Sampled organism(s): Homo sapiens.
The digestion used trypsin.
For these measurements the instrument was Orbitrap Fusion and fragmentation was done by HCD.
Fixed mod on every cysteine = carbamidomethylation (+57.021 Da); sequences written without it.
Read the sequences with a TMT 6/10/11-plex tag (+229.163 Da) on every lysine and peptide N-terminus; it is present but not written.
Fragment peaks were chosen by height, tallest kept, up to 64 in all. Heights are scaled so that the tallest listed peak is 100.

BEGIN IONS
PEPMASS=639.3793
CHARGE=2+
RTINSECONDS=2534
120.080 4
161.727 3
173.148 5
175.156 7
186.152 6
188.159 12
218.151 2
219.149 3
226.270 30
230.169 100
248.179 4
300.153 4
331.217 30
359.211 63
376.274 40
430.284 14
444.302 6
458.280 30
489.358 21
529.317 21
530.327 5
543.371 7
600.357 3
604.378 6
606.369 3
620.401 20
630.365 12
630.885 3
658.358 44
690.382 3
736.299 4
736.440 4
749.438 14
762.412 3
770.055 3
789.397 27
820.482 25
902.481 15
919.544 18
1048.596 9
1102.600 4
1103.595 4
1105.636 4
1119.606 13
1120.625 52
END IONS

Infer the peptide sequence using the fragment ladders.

The precursor ion at m/z 639.3793 carries charge 2+, so its neutral mass is 1276.744 Da.

Stepping through the y ions from the C-terminus, beginning from water plus a proton (19.018):
y1 376.274: +357.256 = K(+229.16)
y2 489.358: +113.084 = L/I
y3 620.401: +131.043 = M
y4 749.438: +129.037 = E
y5 820.482: +71.044 = A
y6 919.544: +99.062 = V
Step from the final y ion to the whole peptide (MH+): 358.21 = E with the terminal +229.16

b series, read from the N-terminus, starting from a proton (1.007):
b1 359.211: +358.204 = E with the terminal +229.16
b2 458.280: +99.069 = V
b3 529.317: +71.037 = A
b4 658.358: +129.041 = E
b5 789.397: +131.039 = M
b6 902.481: +113.084 = L/I
Gap from the last b ion to MH+ - H2O: 357.26 = K(+229.16)

The matched peptide is EVAEMLK, calculated mass 1276.747 Da. Note that the steps do not separate L from I.

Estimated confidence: almost certain, 99%
Peaks accounted for:
* 230.17 = intact tag
* 359.21 = b1
* 658.36 = b4
* 376.27 = y1
* 331.22 = a1
* 458.28 = b2
* 789.40 = b5
* 820.48 = y5
* 529.32 = b3
* 489.36 = y2
* 620.40 = y3
* 919.54 = y6
* 902.48 = b6
* 749.44 = y4
* 430.28 = a2
* 630.37 = a4
* 300.15 = internal-VAE